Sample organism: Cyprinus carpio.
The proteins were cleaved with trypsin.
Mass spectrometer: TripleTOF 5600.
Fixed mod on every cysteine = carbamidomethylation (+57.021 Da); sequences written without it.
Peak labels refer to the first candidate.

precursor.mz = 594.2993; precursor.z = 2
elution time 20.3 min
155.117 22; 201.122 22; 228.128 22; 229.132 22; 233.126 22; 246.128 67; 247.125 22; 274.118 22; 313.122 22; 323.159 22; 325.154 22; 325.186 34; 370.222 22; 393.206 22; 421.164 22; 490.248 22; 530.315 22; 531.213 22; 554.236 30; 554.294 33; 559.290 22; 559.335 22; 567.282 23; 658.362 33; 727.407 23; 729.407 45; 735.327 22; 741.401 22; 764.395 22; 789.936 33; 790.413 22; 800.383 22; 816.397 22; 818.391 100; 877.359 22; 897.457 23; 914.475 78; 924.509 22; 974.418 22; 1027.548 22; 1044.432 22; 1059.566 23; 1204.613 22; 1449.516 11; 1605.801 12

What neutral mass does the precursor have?
A neutral mass of 1186.584 Da follows from (m/z − 1.00728) × 2.

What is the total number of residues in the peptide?
Residue count: 11.

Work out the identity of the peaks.
mz,ion
559.290,y5
729.407,y7
914.475,y9
1027.548,y10
274.118,b2
800.383,b8
897.457,y9-17
246.128,a2

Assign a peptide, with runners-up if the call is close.
CLGQGLGNNVR (confidence 0.99)

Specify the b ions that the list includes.
b2 and b8.

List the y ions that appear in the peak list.
y5, y7, y9 and y10.